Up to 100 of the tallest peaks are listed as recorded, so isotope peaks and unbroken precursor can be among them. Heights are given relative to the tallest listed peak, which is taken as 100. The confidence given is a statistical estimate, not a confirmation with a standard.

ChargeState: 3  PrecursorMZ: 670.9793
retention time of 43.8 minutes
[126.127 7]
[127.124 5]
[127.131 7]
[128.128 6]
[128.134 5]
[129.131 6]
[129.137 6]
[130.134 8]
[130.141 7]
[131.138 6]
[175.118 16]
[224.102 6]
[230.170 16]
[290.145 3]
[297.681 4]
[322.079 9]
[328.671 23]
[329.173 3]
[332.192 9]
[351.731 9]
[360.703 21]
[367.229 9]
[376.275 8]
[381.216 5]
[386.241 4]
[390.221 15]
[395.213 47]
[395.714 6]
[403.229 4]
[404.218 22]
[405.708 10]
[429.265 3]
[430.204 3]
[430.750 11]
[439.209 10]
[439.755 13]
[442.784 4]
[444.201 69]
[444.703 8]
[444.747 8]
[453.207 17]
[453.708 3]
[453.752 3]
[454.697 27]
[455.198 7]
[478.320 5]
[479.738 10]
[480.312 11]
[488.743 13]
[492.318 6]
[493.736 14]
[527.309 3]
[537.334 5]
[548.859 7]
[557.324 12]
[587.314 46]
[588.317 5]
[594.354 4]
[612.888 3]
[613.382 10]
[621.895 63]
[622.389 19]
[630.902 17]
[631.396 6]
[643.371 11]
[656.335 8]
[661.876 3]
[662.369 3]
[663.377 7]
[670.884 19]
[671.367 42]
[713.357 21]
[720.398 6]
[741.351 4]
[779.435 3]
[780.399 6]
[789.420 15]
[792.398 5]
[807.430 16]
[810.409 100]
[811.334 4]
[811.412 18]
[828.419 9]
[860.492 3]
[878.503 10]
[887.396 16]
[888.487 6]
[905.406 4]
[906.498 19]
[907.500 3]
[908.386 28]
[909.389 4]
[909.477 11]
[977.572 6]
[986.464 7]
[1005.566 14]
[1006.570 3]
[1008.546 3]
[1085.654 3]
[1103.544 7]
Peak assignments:
* 126.127 = reporter ion
* 127.124 = reporter ion
* 127.131 = reporter ion
* 128.128 = reporter ion
* 128.134 = reporter ion
* 129.131 = reporter ion
* 129.137 = reporter ion
* 130.134 = reporter ion
* 130.141 = reporter ion
* 131.138 = reporter ion
* 175.118 = y(1)
* 230.170 = whole tag
* 290.145 = y(2)
* 297.681 = b(4)^2
* 322.079 = PGS[Phospho] internal
* 328.671 = y(6)-98^2
* 329.173 = y(6)-98^2 iso1
* 332.192 = b(5)-98^2
* 360.703 = b(6)-98^2
* 367.229 = b(1)
* 403.229 = y(3)
* 404.218 = b(7)-98^2
* 405.708 = y(8)-98^2
* 444.201 = b(7)-18^2
* 444.703 = b(7)-18^2 iso1
* 453.207 = b(7)^2
* 453.708 = b(7)^2 iso1
* 453.752 = b(8)-98^2
* 454.697 = y(8)^2
* 455.198 = y(8)^2 iso1
* 480.312 = b(2)
* 493.736 = b(8)-18^2
* 537.334 = b(3)
* 587.314 = y(5)
* 588.317 = y(5) iso1
* 594.354 = b(4)
* 656.335 = y(6)-98
* 663.377 = b(5)-98
* 713.357 = y(7)-98
* 720.398 = b(6)-98
* 807.430 = b(7)-98
* 810.409 = y(8)-98
* 811.334 = y(7)
* 811.412 = y(8)-98 iso1
* 887.396 = b(7)-18
* 905.406 = b(7)
* 906.498 = b(8)-98
* 907.500 = b(8)-98 iso1
* 908.386 = y(8)
* 909.389 = y(8) iso1
* 909.477 = y(9)-98
* 986.464 = b(8)-18
* 1005.566 = b(9)-98
* 1006.570 = b(9)-98 iso1
* 1008.546 = y(10)-98
* 1103.544 = b(9)
Suggested sequence: [TMT6plex]-HLGGS[Phospho]GSVVPGS[Phospho]PSLDR - 99%
PTMs: a TMT 6/10/11-plex tag on the N-terminus, phosphorylation on S5 and phosphorylation on S12
Explained intensity: 61%
Bond coverage: 11 of 16
Precursor neutral mass: 2009.916 Da

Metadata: Taxonomy: Mus musculus. Sample conditions: strain: C57BL/6J; material: quadriceps muscle; extract: TiO2 phosphopeptide enrichment (acetyl-lysine flow-through); sex: female; mixed groups: young, aged, aged + Corylin, pooled reference. For digestion, trypsin was used. For these measurements the instrument was Orbitrap Fusion Lumos.